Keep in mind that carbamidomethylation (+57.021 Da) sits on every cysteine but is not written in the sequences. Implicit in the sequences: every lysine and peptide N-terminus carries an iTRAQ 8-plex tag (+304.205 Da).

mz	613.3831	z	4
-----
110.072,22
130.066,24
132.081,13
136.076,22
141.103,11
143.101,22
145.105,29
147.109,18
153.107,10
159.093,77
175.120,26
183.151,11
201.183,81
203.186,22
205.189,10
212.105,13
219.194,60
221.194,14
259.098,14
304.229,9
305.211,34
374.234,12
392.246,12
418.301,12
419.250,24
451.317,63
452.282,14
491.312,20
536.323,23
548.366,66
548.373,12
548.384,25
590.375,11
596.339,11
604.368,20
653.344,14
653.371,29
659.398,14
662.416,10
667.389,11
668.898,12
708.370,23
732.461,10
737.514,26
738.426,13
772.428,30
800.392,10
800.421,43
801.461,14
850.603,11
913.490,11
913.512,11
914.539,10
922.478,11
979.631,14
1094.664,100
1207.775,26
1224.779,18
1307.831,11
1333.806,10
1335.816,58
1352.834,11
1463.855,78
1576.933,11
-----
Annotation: cleaved tag (305.211); y1 (451.317); y2 (548.373); b5++ (604.368); b6-H2O++ (659.398); y3 (662.416); b1 (737.514); b2 (850.603); b3 (979.631); b4 (1094.664); b6 (1335.816); b7 (1463.855); b8 (1576.933)
Call: KLEDLQQLVLNPK
ID confidence: 0.99
Calculated mass: 2449.5036 Da | Precursor mass error: -0.1 ppm | Intensity explained: 30% | Bonds covered: 11 of 12 | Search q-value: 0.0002 | Measured neutral mass: 2449.503 Da | Order not fixed by the main ion series: V9-L10

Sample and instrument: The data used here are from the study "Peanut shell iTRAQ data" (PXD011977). Species of origin: Arachis hypogaea. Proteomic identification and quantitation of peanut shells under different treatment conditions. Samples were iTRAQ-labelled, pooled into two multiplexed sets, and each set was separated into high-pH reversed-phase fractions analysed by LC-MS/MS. The sample was digested using trypsin. Spectrometer: TripleTOF 5600.